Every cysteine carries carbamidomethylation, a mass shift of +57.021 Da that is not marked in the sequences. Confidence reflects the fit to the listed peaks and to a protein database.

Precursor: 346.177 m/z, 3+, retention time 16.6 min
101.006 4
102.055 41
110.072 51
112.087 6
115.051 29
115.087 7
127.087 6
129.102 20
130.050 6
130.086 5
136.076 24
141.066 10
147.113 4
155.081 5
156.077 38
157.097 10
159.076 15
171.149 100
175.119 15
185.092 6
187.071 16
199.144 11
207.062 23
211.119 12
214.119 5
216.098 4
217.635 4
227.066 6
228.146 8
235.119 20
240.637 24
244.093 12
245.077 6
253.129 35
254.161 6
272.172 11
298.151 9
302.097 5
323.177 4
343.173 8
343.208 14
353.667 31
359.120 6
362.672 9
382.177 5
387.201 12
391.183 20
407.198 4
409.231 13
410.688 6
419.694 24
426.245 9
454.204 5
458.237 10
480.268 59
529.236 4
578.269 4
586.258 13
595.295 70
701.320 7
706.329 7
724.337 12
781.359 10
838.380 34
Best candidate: VVGGEDARPH
Certainty: 0.99
PTMs: none
Elemental formula: C43H69N15O15
Calculated mass: 1035.5098 Da
Intensity explained: 78%
Backbone bonds with an ion: 8 of 9
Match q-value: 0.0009
Precursor neutral mass: 1035.509 Da
Peptide ends: one end was not made by the enzyme
Order not shown by the fragments: none
What each peak is: {"102.055": "imm. E", "110.072": "imm. H", "112.087": "imm. R-NH3", "115.051": "internal-GG", "129.102": "internal-VG-CO", "156.077": "y1", "157.097": "internal-VG", "159.076": "internal-GE-CO", "171.149": "a2", "187.071": "internal-GE", "199.144": "b2", "214.119": "internal-VGG", "227.066": "internal-ED-H2O", "228.146": "internal-AR", "235.119": "y2-H2O", "240.637": "y4++", "244.093": "internal-GGE", "245.077": "internal-ED", "253.129": "y2", "254.161": "internal-RP", "298.151": "y5++", "302.097": "internal-GED", "343.173": "internal-DAR", "353.667": "y6-H2O++", "359.120": "internal-GGED", "362.672": "y6++", "382.177": "y7-H2O++", "391.183": "y7++", "409.231": "y3", "410.688": "y8-H2O++", "419.694": "y8++", "480.268": "y4", "578.269": "y5-NH3", "595.295": "y5", "706.329": "y6-H2O", "724.337": "y6", "781.359": "y7", "838.380": "y8"}

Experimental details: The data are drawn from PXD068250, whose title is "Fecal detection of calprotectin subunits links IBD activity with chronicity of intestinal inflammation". This one is from Homo sapiens. For digestion, trypsin was used. Measured on Orbitrap Eclipse (HCD).